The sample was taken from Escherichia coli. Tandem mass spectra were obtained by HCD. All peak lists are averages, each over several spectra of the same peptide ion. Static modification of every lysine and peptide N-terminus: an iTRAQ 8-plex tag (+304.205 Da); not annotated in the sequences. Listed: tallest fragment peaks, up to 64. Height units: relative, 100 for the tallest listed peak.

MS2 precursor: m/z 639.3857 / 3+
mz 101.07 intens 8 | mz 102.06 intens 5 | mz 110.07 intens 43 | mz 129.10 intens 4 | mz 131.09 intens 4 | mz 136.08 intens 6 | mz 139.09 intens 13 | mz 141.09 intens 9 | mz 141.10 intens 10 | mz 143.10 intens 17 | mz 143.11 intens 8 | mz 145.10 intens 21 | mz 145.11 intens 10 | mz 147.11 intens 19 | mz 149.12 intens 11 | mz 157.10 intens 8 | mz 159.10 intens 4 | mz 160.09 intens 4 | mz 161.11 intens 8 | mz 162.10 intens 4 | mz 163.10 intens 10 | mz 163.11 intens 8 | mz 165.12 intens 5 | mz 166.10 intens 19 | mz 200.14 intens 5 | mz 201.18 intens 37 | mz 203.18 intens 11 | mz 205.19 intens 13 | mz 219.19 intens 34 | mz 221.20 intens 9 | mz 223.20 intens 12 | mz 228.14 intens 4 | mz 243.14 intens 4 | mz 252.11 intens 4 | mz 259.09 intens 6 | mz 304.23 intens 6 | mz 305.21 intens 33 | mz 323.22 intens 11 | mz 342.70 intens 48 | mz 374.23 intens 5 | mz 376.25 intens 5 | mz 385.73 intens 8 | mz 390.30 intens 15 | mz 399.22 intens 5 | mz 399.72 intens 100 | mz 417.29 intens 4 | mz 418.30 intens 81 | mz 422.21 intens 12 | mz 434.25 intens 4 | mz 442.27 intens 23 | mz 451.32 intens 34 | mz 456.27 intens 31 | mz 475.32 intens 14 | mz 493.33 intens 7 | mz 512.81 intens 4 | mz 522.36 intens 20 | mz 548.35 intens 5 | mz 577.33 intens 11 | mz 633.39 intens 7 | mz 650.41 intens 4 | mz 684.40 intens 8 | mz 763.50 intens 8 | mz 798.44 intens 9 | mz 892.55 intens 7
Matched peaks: 399.72 is b4++; 418.30 is b1+; 342.70 is b3++; 110.07 is Imm-H; 451.32 is y1+; 305.21 is cleaved tag; 456.27 is b5++; 522.36 is y2+; 390.30 is a1+; 577.33 is b7++; 798.44 is b4+; 101.07 is Imm-Q; 763.50 is y4+; 684.40 is b3+; 892.55 is y5+; 633.39 is p-H2O+++; 200.14 is internal NI-CO; 102.06 is Imm-E; 650.41 is y3+; 252.11 is internal HN; 512.81 is b6++; 243.14 is internal IE; 228.14 is internal NI
Ranking:
  LEHNIIELQAK, 0.99
Formula: C72[13C]14H146N22[15N]2O24 | Calculated monoisotopic mass: 1915.1352 Da | Share of listed intensity explained: 53% | Backbone bonds with an ion: 9 of 10 | Source protein: Transcriptional regulator SlyA (slyA, P0A8W2) | Protein's organism: Escherichia coli | Residues whose order the peaks leave open: E2-H3